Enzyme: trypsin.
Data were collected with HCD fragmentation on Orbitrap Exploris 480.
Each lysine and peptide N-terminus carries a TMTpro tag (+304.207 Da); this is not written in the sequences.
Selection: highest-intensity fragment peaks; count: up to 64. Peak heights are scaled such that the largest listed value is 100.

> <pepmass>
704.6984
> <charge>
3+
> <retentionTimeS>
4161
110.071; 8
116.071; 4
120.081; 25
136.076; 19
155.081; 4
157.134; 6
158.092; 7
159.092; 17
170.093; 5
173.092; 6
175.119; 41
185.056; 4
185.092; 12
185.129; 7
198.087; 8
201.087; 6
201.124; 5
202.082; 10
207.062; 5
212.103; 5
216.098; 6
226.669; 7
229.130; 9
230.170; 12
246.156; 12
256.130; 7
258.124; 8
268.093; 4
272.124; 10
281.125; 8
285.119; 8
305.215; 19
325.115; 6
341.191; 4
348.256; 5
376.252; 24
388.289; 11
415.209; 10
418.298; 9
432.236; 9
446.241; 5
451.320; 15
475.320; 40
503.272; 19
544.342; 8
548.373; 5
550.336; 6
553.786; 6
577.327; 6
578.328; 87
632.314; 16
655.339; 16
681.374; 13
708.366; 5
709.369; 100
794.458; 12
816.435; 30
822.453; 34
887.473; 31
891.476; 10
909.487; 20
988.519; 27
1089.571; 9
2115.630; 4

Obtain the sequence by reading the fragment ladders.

Precursor m/z 704.6984 at 3+ works out to 2111.073 Da neutral mass.

The y-ion series, read from the C-terminus, with a start of 19.018 (water plus a proton):
y1 175.119: +156.101 = R
y2 246.156: +71.037 = A
y3 432.236: +186.080 = W
y4 503.272: +71.036 = A
y5 632.314: +129.042 = E
y7 816.435: +184.121 = a gap (could be A + L/I, in either order)
y8 887.473: +71.038 = A
y9 988.519: +101.046 = T
y10 1089.571: +101.052 = T
From the end of the y ladder to the whole peptide (MH+): 1022.51 = unidentified residues

b ladder from the N-terminus, baseline proton = 1.007:
b1 376.252: +375.245 = A with the terminal +304.21
b2 475.320: +99.068 = V
b3 578.328: +103.008 = C
b4 709.369: +131.041 = M
b5 822.453: +113.084 = L/I
b6 909.487: +87.034 = S

Joining the ladders at b 909.487 and y 1089.571: 114.03 = N

Reading, N- to C-terminus: AVCMLSNTTA[184.121 Da]EAWAR (unresolved stretches are given as masses). L = Leu or Ile.

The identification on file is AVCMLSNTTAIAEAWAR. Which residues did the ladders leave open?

IA weighs 184.121, for the gap of 184.121.
Calculated mass 2111.083 Da; observed 2111.073 Da.

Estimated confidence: 99%
Ions assigned: int(TA-H2O) = 155.081, int(AI-CO) = 157.134, y1-NH3 = 158.092, imm W = 159.092, int(TA) = 173.092, y1 = 175.119, int(AI) = 185.129, int(NT-H2O) = 198.087, int(AE) = 201.087, int(LS) = 201.124, int(SN) = 202.082, int(NT) = 216.098, y2-NH3 = 229.130, y2 = 246.156, int(AW) = 258.124, int(AEA) = 272.124, cleaved tag = 305.215, a1 = 348.256, b1 = 376.252, y3-NH3 = 415.209, y3 = 432.236, b2 = 475.320, y4 = 503.272, a3 = 550.336, b3 = 578.328, y5 = 632.314, a4 = 681.374, b4 = 709.369, a5 = 794.458, y7 = 816.435, b5 = 822.453, y8 = 887.473, b6-H2O = 891.476, b6 = 909.487, y9 = 988.519, y10 = 1089.571